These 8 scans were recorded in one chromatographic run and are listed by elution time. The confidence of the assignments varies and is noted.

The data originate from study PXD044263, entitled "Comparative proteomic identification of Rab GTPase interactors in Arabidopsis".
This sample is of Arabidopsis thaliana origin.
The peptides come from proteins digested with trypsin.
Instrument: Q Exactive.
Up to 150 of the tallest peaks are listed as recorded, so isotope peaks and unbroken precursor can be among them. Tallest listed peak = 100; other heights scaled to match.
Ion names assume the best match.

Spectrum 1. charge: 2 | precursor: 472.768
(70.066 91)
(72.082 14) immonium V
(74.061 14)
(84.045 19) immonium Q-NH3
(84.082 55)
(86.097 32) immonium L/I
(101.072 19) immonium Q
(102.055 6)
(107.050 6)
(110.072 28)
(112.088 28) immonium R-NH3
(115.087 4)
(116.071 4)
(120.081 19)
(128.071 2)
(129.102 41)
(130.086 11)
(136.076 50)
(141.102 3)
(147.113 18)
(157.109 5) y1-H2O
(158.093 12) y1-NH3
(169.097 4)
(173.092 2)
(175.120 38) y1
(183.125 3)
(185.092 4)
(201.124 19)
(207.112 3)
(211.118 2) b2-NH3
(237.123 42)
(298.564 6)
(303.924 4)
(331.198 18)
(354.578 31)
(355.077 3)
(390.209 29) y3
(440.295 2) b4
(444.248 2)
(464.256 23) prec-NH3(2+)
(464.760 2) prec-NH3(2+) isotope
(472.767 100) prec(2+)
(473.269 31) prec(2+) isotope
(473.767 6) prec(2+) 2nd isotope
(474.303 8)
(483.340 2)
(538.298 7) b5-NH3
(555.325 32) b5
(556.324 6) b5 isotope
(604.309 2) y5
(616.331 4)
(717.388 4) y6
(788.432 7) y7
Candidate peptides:
* RALVDQSR (0.99)
Modifications: none
Cleavages seen: 6 of 7

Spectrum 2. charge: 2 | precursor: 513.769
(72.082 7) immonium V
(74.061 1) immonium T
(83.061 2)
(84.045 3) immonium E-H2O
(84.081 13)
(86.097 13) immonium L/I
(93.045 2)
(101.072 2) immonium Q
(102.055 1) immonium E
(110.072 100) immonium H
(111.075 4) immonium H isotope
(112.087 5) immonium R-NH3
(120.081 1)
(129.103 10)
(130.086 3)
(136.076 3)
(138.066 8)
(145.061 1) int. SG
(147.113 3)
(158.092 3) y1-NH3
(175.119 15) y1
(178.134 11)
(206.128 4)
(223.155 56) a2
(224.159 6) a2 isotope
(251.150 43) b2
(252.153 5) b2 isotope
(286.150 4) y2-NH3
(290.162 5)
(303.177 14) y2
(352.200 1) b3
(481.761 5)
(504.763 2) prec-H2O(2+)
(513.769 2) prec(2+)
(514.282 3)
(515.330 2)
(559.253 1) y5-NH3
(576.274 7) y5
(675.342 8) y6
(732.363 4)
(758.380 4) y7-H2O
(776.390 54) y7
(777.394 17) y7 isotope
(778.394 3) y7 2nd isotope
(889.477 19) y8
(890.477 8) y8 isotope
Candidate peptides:
* HLTVSGEQR (0.99)
Modifications: none
Cleavages seen: 6 of 8

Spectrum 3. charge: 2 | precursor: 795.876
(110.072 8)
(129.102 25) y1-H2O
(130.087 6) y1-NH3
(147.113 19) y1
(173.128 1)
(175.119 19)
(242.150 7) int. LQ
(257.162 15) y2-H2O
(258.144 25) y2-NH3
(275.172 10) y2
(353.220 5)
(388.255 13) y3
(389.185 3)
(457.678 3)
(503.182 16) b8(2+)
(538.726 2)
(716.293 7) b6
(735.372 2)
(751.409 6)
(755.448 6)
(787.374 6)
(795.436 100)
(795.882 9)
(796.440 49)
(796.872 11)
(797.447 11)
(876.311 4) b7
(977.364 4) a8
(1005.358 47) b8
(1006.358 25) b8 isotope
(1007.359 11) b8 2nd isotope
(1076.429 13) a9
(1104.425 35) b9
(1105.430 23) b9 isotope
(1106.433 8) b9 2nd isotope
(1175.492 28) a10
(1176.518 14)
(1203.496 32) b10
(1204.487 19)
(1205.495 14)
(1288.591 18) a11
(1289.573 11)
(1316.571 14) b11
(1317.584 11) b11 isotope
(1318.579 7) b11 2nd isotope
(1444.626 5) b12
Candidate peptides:
* EGRDEEC(+57.02)EVVLQK (0.99)
Modifications: carbamidomethylation on C7
Cleavages seen: 7 of 12

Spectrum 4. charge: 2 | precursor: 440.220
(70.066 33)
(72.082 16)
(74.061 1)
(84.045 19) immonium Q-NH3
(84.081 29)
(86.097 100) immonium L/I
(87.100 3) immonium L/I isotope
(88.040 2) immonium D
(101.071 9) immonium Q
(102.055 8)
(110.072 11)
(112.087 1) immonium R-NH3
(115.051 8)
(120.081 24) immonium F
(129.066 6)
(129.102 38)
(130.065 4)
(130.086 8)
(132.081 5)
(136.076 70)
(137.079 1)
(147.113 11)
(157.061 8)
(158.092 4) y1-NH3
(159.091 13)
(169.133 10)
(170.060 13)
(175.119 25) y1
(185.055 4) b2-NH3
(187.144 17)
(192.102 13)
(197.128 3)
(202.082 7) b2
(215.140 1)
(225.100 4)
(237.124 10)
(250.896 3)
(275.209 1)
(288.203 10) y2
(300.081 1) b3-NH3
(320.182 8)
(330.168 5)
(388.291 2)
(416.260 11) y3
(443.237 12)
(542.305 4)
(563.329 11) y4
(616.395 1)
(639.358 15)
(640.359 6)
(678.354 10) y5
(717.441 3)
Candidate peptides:
* NSDFQLR (0.99)
Modifications: none
Cleavages seen: 5 of 6
Protein match: F2J6.8 protein (F2J6.8, Q9MA73)
Position in protein: 480-486

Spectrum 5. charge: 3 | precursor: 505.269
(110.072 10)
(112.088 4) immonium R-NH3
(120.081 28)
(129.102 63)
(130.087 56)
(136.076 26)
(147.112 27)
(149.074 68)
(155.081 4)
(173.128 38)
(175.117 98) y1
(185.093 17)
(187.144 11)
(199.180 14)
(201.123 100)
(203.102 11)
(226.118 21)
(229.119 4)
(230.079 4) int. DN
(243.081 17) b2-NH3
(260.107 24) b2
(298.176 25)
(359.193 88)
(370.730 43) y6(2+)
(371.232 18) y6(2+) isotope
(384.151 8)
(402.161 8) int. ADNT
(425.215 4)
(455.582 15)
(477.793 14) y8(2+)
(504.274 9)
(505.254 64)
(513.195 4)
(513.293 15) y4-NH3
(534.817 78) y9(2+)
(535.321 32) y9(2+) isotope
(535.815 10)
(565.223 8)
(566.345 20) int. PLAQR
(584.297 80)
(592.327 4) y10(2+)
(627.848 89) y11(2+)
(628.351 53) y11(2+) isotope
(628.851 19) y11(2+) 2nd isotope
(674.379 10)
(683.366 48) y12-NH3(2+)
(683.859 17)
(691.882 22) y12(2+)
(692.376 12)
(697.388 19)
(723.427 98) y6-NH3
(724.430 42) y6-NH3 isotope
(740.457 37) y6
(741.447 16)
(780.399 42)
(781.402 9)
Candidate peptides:
* MQADNTLPLAQRR (0.99)
Modifications: none
Cleavages seen: 7 of 12

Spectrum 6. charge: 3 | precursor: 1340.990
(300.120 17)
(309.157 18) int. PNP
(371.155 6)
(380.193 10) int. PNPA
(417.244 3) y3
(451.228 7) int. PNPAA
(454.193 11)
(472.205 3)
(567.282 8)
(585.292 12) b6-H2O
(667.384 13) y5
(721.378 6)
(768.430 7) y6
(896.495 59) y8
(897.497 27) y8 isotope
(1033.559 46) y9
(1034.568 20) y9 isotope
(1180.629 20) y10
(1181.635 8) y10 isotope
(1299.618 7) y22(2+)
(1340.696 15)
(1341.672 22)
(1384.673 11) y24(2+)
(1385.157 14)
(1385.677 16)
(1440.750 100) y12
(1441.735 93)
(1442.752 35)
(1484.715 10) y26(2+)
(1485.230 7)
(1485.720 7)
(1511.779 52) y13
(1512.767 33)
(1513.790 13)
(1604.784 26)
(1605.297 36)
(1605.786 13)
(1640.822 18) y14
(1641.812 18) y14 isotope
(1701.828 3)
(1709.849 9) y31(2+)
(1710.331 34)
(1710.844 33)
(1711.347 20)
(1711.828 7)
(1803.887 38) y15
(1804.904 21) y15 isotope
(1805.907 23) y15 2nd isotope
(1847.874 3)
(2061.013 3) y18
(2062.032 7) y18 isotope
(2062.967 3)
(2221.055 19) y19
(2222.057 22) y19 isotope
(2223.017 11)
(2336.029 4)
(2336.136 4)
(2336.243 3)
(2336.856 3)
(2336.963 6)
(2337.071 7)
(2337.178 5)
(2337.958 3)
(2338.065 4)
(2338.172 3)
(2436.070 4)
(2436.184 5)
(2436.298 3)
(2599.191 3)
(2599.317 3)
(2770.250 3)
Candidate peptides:
* IASETTPNPAASIGLYVDC(+57.02)GSIYEAPYFHGATHLLER (0.90)
Modifications: carbamidomethylation on C19
Cleavages seen: 16 of 36

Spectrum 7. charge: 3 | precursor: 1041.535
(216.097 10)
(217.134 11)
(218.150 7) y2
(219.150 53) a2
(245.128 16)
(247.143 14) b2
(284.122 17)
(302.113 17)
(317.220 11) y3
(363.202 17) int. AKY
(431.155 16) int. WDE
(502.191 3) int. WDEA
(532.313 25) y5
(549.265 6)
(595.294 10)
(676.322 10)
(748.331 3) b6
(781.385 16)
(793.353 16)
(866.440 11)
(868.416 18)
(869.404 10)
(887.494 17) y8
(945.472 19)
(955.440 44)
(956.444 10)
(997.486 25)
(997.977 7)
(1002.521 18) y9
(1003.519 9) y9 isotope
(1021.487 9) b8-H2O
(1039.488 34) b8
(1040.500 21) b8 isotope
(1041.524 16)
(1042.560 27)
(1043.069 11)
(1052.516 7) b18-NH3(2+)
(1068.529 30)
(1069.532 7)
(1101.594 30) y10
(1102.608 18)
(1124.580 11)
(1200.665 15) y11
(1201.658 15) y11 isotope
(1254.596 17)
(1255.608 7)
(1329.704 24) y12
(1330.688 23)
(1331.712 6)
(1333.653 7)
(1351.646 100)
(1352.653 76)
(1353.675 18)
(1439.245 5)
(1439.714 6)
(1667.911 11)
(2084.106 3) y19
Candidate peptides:
* FVWDEAKYPTMSPLKEVVDNIQSQVAK (0.90)
Modifications: none
Cleavages seen: 11 of 26
Protein match: V-type proton ATPase subunit C (VHA-C, Q9SDS7)
Position in protein: 105-131

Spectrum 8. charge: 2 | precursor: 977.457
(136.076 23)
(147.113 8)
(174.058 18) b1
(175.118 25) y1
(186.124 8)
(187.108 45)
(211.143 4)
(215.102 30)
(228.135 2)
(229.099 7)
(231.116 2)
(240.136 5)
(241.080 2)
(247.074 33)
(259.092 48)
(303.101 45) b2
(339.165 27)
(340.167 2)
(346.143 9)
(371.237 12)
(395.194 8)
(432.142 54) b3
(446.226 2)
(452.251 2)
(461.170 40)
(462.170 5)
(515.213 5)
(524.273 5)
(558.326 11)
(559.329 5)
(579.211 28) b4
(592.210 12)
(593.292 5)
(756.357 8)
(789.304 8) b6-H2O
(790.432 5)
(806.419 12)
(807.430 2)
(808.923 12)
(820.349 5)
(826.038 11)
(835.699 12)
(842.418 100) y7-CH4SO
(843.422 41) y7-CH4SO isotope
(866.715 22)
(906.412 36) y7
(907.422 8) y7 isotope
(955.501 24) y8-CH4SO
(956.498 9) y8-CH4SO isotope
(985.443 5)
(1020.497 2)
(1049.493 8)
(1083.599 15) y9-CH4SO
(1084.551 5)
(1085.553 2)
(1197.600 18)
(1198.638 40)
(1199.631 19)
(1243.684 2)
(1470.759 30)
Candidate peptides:
* (+42.01)-MEEFLDKLPQM(+15.99)DLMR (0.50)
* (+42.01)-MEEFLDKLPQMDLM(+15.99)R (0.35)
The peaks do not settle the modification site.